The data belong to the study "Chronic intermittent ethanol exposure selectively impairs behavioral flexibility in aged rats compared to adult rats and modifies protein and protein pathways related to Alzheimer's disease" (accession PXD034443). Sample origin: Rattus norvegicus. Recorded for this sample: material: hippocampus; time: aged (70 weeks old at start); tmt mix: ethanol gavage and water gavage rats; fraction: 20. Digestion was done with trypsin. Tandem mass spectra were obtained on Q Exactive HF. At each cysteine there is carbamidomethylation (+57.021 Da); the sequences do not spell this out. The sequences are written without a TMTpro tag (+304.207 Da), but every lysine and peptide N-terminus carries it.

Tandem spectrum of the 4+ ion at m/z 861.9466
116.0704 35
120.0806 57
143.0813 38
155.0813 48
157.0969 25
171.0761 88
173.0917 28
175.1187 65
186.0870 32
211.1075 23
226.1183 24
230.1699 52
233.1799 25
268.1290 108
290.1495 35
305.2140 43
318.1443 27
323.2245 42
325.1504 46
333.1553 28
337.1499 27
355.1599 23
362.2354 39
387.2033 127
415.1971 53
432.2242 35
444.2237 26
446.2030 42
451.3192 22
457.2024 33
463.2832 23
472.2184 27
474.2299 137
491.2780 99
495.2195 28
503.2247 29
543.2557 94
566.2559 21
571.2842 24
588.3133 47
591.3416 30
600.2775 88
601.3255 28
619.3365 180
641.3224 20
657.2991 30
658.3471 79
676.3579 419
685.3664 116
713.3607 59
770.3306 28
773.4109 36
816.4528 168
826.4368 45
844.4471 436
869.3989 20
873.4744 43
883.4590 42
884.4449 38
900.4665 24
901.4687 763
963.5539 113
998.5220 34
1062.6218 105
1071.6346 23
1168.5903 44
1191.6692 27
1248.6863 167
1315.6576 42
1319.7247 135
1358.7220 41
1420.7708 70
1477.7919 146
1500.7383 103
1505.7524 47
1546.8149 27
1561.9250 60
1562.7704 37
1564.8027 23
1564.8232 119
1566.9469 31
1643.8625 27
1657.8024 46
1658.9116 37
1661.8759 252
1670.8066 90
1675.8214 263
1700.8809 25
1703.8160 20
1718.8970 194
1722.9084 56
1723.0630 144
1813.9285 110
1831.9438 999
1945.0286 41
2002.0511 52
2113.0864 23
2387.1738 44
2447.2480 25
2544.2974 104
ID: GEQGPAGPP[Oxidation]GFQGLP[Oxidation]GPSGTAGEVGKP[Oxidation]GER (moderate)
Neutral mass: 3443.757 Da
Labelled peaks: y1+ = 175.1187 | y4+ = 474.2299 | y6+ = 963.5539 | y7+ = 1062.6218 | y8+ = 1191.6692 | y9+ = 1248.6863 | y10+ = 1319.7247 | y11+ = 1420.7708 | y12+ = 1477.7919 | y13+ = 1564.8232 | y14+ = 1661.8759 | y15+ = 1718.8970 | y16+ = 1831.9438 | y17+ = 1945.0286 | y18+ = 2002.0511 | y22+ = 2447.2480 | y23+ = 2544.2974 | b1+ = 362.2354 | b2+ = 491.2780 | b3+ = 619.3365 | b4+ = 676.3579 | b5+ = 773.4109 | b6+ = 844.4471 | b7+ = 901.4687 | b8+ = 998.5220 | b10+ = 1168.5903 | b11+ = 1315.6576 | b13+ = 1500.7383 | y4-NH3+ = 457.2024 | y13-H2O+ = 1546.8149 | y14-H2O+ = 1643.8625 | y15-H2O+ = 1700.8809 | y16-H2O+ = 1813.9285 | y19-NH3+ = 2113.0864 | b3-H2O+ = 601.3255 | b4-H2O+ = 658.3471 | b6-H2O+ = 826.4368 | b7-H2O+ = 883.4590 | b7-NH3+ = 884.4449 | a2+ = 463.2832 | a3+ = 591.3416 | a6+ = 816.4528 | a7+ = 873.4744 | int(P[Oxidation]G-CO) = 143.0813 | int(GP) = 155.0813 | int(VG) = 157.0969 | int(P[Oxidation]G) = 171.0761 | int(TA) = 173.0917 | int(QG) = 186.0870 | int(PP[Oxidation]) = 211.1075 | int(GPA) = 226.1183 | int(GPP[Oxidation]) = 268.1290 | int(P[Oxidation]GF) = 318.1443 | int(GPP[Oxidation]G) = 325.1504 | int(GFQ) = 333.1553 | int(P[Oxidation]GPS) = 355.1599 | int(PP[Oxidation]GF) = 415.1971 | int(P[Oxidation]GFQ) = 446.2030 | int(P[Oxidation]GFQG) = 503.2247 | int(PP[Oxidation]GFQ) = 543.2557 | int(PP[Oxidation]GFQG) = 600.2775 | Imm-F = 120.0806 | tag ion = 305.2140